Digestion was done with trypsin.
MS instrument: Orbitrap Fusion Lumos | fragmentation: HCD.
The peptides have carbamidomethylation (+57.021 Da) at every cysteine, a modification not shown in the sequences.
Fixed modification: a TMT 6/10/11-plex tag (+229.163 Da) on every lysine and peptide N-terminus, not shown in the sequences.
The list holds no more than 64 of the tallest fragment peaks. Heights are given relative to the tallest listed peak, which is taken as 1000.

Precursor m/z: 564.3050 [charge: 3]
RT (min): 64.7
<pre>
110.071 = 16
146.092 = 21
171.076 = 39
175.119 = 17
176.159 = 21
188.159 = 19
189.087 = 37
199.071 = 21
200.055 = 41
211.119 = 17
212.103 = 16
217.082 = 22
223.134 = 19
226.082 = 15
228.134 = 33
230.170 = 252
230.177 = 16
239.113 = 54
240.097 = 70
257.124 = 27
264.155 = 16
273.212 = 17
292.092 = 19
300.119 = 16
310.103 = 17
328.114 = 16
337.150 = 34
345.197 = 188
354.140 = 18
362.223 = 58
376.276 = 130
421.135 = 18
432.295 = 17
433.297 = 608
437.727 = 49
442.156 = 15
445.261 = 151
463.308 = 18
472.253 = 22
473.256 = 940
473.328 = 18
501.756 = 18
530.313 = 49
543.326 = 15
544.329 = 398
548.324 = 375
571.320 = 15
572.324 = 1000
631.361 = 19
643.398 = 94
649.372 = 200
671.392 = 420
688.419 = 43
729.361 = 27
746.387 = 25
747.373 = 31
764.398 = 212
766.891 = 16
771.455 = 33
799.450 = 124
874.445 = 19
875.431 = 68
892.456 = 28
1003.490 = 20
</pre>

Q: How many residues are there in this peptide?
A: Residue count: 11.

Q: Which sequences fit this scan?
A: DQVVQQN(+0.98)TDGK (99%)

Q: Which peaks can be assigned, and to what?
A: 376.28 [y1], 433.30 [y2], 548.32 [y3], 649.37 [y4], 764.40 [y5], 892.46 [y6], 345.20 [b1], 473.26 [b2], 572.32 [b3], 671.39 [b4], 799.45 [b5], 530.31 [y3-18], 631.36 [y4-18], 746.39 [y5-18], 747.37 [y5-17], 874.45 [y6-18], 875.43 [y6-17], 437.73 [y6-18^2], 1003.49 [y7-17], 501.76 [y7-18^2], 445.26 [a2], 544.33 [a3], 643.40 [a4], 771.46 [a5], 189.09 [internal-N(+0.98)T-28], 199.07 [internal-N(+0.98)T-18], 217.08 [internal-N(+0.98)T], 228.13 [internal-QV], 257.12 [internal-QQ], 230.17 [cleaved tag]

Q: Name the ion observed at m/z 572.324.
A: The m/z 572.324 peak is b3, meaning the first 3 residues (DQV), charge 1+.

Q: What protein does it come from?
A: Serotransferrin (TF, P09571), residues 544 to 554; number of other genes with the same peptide: 30.

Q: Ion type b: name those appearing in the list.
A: b1, b2, b3, b4 and b5.

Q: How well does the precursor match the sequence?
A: The calculated value is m/z 564.3053, and the resulting error is -0.4 ppm.